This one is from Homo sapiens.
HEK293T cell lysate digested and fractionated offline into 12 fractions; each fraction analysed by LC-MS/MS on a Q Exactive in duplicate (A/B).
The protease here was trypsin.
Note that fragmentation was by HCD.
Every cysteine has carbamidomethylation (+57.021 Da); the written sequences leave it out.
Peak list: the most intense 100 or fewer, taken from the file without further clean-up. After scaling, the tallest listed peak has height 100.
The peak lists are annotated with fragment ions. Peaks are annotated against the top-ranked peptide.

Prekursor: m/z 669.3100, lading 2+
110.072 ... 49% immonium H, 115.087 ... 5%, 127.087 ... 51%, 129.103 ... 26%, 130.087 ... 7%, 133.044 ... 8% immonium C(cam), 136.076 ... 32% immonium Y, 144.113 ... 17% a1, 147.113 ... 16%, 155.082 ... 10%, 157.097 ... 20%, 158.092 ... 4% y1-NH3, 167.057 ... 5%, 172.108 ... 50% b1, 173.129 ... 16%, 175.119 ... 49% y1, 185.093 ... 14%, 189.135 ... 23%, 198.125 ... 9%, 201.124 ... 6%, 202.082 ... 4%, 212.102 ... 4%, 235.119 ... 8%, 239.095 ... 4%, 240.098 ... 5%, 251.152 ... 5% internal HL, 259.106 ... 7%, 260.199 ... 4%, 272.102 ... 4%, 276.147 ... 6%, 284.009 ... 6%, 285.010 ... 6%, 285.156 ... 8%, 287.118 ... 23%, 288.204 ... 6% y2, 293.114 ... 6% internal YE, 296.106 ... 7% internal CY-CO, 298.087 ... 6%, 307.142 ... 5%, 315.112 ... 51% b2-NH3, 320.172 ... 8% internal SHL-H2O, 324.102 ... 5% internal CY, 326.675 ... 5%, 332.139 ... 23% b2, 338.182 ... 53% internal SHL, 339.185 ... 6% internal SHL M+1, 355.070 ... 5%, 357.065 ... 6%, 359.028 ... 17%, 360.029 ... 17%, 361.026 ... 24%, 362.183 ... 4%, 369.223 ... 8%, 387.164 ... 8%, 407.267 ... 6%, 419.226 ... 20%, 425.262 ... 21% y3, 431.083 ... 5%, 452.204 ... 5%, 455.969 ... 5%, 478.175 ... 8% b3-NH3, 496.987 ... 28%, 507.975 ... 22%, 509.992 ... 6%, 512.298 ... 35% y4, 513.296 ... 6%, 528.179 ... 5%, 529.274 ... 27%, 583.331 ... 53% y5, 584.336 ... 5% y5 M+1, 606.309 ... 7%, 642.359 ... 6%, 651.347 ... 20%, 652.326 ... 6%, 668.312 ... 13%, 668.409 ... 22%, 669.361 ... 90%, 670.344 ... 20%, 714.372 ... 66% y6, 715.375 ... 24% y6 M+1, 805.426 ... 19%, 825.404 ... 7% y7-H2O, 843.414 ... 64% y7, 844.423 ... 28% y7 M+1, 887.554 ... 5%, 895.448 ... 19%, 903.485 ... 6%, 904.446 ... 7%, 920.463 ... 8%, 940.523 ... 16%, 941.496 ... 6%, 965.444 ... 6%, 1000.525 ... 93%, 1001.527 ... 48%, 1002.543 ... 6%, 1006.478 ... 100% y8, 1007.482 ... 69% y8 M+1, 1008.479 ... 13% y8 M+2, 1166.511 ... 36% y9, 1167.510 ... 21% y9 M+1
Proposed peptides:
1. (+43.01)-KCYEMASHLR | 0.99
Modified residues: carbamylation on the N-terminus
Formula: C55H88N18O17S2
Precursor mass error: +2.9 ppm
Backbone bonds with an ion: 9 of 9
From protein: Profilin-1 (PFN1, P07737)
Taxon: Homo sapiens
Precursor neutral mass: 1336.605 Da
Residues the ladder does not order: none